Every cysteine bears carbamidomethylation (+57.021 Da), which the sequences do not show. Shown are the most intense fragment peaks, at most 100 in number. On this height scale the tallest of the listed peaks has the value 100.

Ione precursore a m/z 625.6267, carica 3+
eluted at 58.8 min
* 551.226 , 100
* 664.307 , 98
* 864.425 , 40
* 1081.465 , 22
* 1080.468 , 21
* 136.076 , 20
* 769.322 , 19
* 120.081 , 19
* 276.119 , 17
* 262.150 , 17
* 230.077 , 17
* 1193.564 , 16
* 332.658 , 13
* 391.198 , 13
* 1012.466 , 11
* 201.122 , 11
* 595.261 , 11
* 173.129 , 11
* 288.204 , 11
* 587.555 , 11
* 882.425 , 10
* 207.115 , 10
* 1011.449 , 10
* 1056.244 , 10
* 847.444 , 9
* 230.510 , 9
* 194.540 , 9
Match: NDALHMSLESLICESR - confident
PTMs: only the fixed ones
Calculated monoisotopic mass: 1873.8662 Da
Precursor error: -4.2 ppm
Cleavages seen: 9 of 15
Source protein: Unconventional myosin-VI (MYO6, Q9UM54)
Measured neutral mass: 1873.858 Da
Specificity: one end was not made by the enzyme
Residues the ladder does not order: N1-D2, A3-M6, S10-L11, S15-R16
Ions assigned: 262.15 -> y(2), 391.20 -> y(3), 551.23 -> y(4), 276.12 -> y(4)^2, 664.31 -> y(5), 332.66 -> y(5)^2, 864.43 -> y(7), 1193.56 -> y(10), 230.08 -> b(2), 769.32 -> b(7), 882.43 -> b(8), 1011.45 -> b(9), 1080.47 -> b(10)-18, 1081.47 -> b(10)-17, 173.13 -> int SL-28, 201.12 -> int SL

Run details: organism=Homo sapiens. Sample details: material: cell lysate affinity pull-down. Protease: trypsin. The measurements used Q Exactive Plus as the mass spectrometer and HCD for fragmentation.